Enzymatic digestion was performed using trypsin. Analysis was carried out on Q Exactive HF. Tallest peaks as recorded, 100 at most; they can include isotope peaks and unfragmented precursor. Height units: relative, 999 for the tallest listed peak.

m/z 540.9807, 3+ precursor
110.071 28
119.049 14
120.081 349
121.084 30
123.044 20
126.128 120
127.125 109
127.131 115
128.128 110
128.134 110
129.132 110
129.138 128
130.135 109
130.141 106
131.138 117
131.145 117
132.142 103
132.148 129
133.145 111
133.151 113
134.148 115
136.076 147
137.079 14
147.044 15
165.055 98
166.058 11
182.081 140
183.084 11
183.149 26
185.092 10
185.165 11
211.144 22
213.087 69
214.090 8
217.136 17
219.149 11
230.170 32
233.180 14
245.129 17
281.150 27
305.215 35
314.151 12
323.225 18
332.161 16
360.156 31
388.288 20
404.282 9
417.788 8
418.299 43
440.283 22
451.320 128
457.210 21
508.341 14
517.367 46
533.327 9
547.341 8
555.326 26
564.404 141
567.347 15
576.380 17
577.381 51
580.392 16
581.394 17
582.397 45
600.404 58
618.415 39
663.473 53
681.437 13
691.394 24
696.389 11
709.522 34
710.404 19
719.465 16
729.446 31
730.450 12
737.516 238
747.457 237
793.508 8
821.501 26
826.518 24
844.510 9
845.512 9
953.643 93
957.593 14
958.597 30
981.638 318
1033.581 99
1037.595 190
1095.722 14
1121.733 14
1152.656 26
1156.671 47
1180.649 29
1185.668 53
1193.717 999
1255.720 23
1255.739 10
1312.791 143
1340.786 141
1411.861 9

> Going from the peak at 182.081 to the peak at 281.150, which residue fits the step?
The spacing comes out at 99.069. That corresponds to valine (V), residue mass 99.068.

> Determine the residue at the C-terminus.
Y, tyrosine.

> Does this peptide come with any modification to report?
Yes, the peptide carries a TMTpro tag on the N-terminus and a TMTpro tag on K1.

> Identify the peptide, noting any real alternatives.
1. [TMTpro]-K[TMTpro]PFPDFVY (high)

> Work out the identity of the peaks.
- y(1), 182.081
- y(2), 281.150
- b(1), 737.516
- b(2)^2+, 417.788
- b(3), 981.638
- b(5), 1193.717
- b(6), 1340.786
- a(1), 709.522
- a(3), 953.643
- a(6), 1312.791
- int. PD-CO, 185.092
- int. PD, 213.087
- int. PF, 245.129
- int. FPD, 360.156
- int. PFPD, 457.210
- imm F, 120.081
- imm Y, 136.076
- whole tag, 305.215
- tag reporter, 126.128
- tag reporter, 127.125
- tag reporter, 127.131
- tag reporter, 128.128
- tag reporter, 128.134
- tag reporter, 129.132
- tag reporter, 129.138
- tag reporter, 130.135
- tag reporter, 130.141
- tag reporter, 131.138
- tag reporter, 131.145
- tag reporter, 132.142
- tag reporter, 132.148
- tag reporter, 133.145
- tag reporter, 133.151
- tag reporter, 134.148
- imm F 13C, 121.084
- imm Y 13C, 137.079
- y(1) 13C, 183.084
- int. PD 13C, 214.090